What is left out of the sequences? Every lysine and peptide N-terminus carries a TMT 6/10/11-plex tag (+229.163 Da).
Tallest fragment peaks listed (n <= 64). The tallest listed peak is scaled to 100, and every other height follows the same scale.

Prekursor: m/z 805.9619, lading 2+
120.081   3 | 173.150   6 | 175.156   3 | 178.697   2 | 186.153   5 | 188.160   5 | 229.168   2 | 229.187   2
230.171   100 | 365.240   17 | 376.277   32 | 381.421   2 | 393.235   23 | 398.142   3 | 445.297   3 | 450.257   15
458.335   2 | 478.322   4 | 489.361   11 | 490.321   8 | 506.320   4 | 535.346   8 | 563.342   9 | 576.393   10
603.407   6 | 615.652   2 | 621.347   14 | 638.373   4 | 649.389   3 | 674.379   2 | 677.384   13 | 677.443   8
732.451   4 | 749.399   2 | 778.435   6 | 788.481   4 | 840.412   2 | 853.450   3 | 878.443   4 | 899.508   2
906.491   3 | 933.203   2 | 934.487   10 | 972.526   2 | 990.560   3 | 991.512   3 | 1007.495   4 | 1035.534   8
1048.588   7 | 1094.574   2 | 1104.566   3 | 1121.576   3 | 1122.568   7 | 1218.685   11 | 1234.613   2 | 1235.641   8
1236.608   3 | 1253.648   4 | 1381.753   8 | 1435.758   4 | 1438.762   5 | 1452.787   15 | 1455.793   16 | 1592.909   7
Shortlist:
* YGLNEQTSLK | very strong, 99%
Formula: C66[13C]8H121N15[15N]2O22
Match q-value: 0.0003
From protein: Rho GTPase-activating protein 21 (ARHGAP21, A0A8C0Q486)
Position in protein: 310-319
Measured neutral mass: 1609.909 Da
Order not fixed by the main ion series: E5-Q6
Labelled peaks: 230.17 -> tag ion | 376.28 -> y1 | 393.24 -> b1 | 365.24 -> a1 | 450.26 -> b2 | 677.38 -> b4 | 489.36 -> y2 | 1218.69 -> y9 | 576.39 -> y3 | 934.49 -> b6 | 563.34 -> b3 | 677.44 -> y4 | 1235.64 -> b9 | 535.35 -> a3 | 1035.53 -> b7 | 1122.57 -> b8 | 1048.59 -> y7 | 788.48 -> y5-NH3 | 906.49 -> a6 | 649.39 -> a4 | 1094.57 -> a8

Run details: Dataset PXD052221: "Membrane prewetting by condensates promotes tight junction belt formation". Sample: Canis lupus familiaris. Experimental condition: strain: MDCK-II. Digested with trypsin. These spectra were measured on Orbitrap Fusion Lumos.